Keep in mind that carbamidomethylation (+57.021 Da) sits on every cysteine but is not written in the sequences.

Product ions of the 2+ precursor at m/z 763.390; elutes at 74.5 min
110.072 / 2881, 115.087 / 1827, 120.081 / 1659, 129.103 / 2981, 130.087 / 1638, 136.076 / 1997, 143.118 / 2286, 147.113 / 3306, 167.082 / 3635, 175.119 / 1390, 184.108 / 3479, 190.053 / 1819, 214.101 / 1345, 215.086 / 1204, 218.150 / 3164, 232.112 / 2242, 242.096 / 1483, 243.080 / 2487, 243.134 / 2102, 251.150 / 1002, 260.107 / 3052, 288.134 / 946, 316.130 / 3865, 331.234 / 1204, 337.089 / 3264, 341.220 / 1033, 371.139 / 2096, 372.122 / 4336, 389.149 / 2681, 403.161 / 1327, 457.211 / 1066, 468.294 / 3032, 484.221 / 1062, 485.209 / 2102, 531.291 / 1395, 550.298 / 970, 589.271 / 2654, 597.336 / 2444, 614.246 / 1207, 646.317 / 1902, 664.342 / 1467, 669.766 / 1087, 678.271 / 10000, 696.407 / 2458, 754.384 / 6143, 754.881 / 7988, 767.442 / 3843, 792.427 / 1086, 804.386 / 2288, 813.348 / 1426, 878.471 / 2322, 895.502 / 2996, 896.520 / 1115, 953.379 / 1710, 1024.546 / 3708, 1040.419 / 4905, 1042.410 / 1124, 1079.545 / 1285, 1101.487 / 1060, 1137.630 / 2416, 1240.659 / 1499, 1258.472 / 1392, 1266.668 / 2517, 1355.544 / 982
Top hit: QMELEQAVEHIAK
Confidence in the match: 0.99
Formula: C65H108N18O22S; Share of listed intensity explained: 56%; Bond coverage: 11 of 12; Source protein: Msx2-interacting protein (SPEN, Q96T58); Position in protein: 2168-2180
Matched peaks: 110.072 -> immonium H, 129.103 -> y1-H2O, 130.087 -> y1-NH3, 147.113 -> y1, 218.150 -> y2, 232.112 -> a2, 242.096 -> b2-H2O, 243.080 -> b2-NH3, 243.134 -> internal-EL, 251.150 -> internal-HI, 260.107 -> b2, 331.234 -> y3, 371.139 -> b3-H2O, 372.122 -> b3-NH3, 389.149 -> b3, 468.294 -> y4, 484.221 -> b4-H2O, 485.209 -> b4-NH3, 589.271 -> b10-H2O^2+, 597.336 -> y5, 614.246 -> b5-NH3, 696.407 -> y6, 754.384 -> precursor-H2O^2+, 754.881 -> precursor-NH3^2+, 767.442 -> y7, 813.348 -> b7-NH3, 878.471 -> y8-NH3, 895.502 -> y8, 1024.546 -> y9, 1137.630 -> y10, 1266.668 -> y11

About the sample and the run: Organism: Homo sapiens. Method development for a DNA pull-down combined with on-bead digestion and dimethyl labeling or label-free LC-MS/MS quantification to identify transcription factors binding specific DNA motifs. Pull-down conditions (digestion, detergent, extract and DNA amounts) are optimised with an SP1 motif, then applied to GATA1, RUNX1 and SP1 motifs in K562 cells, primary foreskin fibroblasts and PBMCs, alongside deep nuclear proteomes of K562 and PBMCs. Experimental condition: treatment: SP1 motif DNA; method: label-free; digestion: trypsin and LysC. The proteins underwent trypsin digestion. Fragmentation type: HCD.